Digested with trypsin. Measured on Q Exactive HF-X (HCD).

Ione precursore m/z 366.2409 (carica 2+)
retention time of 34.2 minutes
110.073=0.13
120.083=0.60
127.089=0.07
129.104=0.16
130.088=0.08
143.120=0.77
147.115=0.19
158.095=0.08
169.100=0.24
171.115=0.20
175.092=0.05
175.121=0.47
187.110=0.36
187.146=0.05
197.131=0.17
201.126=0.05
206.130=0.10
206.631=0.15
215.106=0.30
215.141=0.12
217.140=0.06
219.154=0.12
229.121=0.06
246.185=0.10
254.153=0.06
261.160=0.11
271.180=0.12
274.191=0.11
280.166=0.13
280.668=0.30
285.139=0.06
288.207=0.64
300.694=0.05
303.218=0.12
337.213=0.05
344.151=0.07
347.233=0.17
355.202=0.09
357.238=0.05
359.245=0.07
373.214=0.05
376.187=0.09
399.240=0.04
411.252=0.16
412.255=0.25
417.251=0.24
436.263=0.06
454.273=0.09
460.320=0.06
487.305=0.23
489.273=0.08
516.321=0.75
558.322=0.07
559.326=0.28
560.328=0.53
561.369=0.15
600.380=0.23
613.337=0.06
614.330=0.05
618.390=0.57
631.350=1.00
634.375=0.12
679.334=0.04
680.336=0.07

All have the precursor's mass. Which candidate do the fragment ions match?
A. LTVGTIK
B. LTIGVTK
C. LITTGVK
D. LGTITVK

Answer: D

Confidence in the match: 99%
Annotated peaks: 143.12 (a2), 618.39 (y6), 600.38 (y6-H2O), 171.12 (b2), 147.12 (y1), 347.23 (y3), 129.10 (y1-H2O), 561.37 (y5), 246.19 (y2), 130.09 (y1-NH3), 254.15 (b3-H2O), 460.32 (y4), 373.21 (internal GTIT), 357.24 (precursor-H2O++), 300.69 (y6-H2O++)